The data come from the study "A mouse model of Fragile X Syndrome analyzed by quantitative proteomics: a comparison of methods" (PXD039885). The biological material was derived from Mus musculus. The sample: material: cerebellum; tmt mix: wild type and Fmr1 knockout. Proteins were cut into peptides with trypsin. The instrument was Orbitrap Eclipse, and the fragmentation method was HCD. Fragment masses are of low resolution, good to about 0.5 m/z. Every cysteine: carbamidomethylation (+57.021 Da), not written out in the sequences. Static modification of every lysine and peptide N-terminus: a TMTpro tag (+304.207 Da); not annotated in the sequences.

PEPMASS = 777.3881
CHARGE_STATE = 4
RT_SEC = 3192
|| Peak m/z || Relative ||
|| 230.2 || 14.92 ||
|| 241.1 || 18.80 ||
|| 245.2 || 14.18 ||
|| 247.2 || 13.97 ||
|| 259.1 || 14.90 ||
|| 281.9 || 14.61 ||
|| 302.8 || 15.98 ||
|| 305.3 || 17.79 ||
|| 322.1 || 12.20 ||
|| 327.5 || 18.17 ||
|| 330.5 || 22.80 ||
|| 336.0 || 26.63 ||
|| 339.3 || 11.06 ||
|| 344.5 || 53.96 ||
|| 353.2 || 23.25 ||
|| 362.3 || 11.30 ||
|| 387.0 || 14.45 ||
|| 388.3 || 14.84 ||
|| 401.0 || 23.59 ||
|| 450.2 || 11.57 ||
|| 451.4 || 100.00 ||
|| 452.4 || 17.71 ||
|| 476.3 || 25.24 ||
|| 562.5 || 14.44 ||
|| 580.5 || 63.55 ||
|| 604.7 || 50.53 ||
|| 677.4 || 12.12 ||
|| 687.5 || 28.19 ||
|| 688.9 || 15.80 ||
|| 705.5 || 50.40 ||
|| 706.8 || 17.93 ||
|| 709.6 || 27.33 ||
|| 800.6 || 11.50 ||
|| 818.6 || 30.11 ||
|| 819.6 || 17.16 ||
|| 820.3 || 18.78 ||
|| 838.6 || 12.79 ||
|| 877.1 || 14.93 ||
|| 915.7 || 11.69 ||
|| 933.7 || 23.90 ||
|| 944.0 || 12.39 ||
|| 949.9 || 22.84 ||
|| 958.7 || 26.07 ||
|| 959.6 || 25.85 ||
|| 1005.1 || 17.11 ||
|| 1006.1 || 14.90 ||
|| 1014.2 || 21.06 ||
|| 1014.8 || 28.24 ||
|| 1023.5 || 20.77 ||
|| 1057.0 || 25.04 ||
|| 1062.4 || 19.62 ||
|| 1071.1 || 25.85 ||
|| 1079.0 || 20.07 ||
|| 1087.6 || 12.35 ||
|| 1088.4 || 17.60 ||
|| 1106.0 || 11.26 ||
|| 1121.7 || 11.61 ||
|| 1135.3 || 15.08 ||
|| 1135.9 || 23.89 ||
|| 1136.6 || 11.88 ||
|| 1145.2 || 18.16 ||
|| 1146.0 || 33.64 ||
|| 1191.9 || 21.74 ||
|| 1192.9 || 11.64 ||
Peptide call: GNQTIDEEYDSIRNSIEEEEK (99%)
Molecular formula: C118[13C]14H210N30[15N]4O51; Precursor error: -0.1 ppm; Matched intensity: 43%; Bonds covered: 13 of 20; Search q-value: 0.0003; Stretches of unproven order: D10-E17
Peak identities:
362.3,b1
451.4,y1
452.4,y1 isotope
476.3,b2
562.5,y2-H2O
580.5,y2
604.7,b3
687.5,b4-H2O
705.5,b4
709.6,y3
800.6,b5-H2O
818.6,b5
838.6,y4
877.1,y12++
915.7,b6-H2O
933.7,b6
958.7,y13++
1014.2,b15++ or y14-H2O++
1023.5,y14++
1087.6,y15++
1135.3,b17++
1145.2,y16++